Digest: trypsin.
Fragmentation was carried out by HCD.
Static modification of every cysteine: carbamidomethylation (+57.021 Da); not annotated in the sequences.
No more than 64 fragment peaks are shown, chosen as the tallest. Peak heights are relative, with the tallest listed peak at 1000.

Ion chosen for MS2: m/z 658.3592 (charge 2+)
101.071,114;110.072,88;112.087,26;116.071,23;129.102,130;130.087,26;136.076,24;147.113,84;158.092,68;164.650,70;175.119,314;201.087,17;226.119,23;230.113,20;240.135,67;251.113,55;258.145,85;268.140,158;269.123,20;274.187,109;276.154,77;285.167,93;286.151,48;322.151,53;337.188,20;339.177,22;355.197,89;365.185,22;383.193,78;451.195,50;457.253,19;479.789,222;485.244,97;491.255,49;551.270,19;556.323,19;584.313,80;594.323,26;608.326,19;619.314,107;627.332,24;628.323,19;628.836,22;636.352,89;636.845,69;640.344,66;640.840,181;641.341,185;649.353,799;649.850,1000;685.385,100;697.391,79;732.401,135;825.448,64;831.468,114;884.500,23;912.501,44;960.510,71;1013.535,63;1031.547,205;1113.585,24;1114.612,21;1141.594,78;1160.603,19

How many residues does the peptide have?
Residue count: 11.

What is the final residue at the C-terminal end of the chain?
R (arginine).

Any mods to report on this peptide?
No modifications to list.

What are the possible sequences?
#1 QRAEVLQSTQR	near certain, 99%

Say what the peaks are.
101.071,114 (a1);110.072,88 (unassigned);112.087,26 (imm R-NH3);116.071,23 (unassigned);129.102,130 (unassigned);130.087,26 (unassigned);136.076,24 (unassigned);147.113,84 (unassigned);158.092,68 (y1-NH3);164.650,70 (unassigned);175.119,314 (y1);201.087,17 (internal-AE);226.119,23 (unassigned);230.113,20 (internal-TQ);240.135,67 (unassigned);251.113,55 (unassigned);258.145,85 (unassigned);268.140,158 (b2-NH3);269.123,20 (unassigned);274.187,109 (unassigned);276.154,77 (unassigned);285.167,93 (b2);286.151,48 (y2-NH3);322.151,53 (unassigned);337.188,20 (unassigned);339.177,22 (b3-NH3);355.197,89 (unassigned);365.185,22 (unassigned);383.193,78 (unassigned);451.195,50 (unassigned);457.253,19 (a4);479.789,222 (unassigned);485.244,97 (b4);491.255,49 (y4);551.270,19 (unassigned);556.323,19 (unassigned);584.313,80 (b5);594.323,26 (y10(2+));608.326,19 (unassigned);619.314,107 (y5);627.332,24 (unassigned);628.323,19 (unassigned);628.836,22 (unassigned);636.352,89 (unassigned);636.845,69 (unassigned);640.344,66 (unassigned);640.840,181 (unassigned);641.341,185 (unassigned);649.353,799 (precursor-H2O(2+));649.850,1000 (precursor-NH3(2+));685.385,100 (unassigned);697.391,79 (b6);732.401,135 (y6);825.448,64 (b7);831.468,114 (y7);884.500,23 (unassigned);912.501,44 (unassigned);960.510,71 (y8);1013.535,63 (b9);1031.547,205 (y9);1113.585,24 (unassigned);1114.612,21 (unassigned);1141.594,78 (b10);1160.603,19 (unassigned)

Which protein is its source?
Protein PRRC2C (PRRC2C, Q9Y520), residues 2813 to 2823.

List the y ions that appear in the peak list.
y1, y4, y5, y6, y7, y8, y9 and y10.

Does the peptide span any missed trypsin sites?
Number missed: 1, directly after R2.

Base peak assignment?
At m/z 649.850 the ion is precursor-NH3(2+), which denotes the whole peptide after loss of ammonia.